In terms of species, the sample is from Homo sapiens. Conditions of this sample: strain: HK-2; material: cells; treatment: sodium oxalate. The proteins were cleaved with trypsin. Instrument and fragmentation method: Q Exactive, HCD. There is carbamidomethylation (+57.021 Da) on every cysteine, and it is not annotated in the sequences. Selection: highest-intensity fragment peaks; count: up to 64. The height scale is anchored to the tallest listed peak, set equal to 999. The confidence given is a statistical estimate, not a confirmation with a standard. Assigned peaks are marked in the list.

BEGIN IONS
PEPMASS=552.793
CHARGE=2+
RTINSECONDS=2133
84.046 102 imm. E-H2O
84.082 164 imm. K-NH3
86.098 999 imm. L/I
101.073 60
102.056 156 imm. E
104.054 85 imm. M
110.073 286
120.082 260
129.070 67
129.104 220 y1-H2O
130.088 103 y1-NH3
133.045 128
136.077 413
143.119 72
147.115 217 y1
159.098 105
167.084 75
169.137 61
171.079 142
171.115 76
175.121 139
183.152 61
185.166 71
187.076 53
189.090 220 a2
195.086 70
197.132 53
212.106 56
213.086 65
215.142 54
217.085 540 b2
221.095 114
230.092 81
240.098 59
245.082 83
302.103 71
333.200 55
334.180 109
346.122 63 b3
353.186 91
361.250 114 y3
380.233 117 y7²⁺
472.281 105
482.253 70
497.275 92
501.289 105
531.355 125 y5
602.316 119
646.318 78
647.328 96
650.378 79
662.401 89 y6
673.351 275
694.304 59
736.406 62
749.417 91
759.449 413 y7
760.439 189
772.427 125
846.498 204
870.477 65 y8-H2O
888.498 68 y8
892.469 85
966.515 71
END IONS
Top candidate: TDEPMGITLK
Certainty: confident
PTMs: none
Monoisotopic mass: 1103.5533 Da
Share of listed intensity explained: 44%
Stretches of unproven order: T1-D2, G6-I7, T8-L9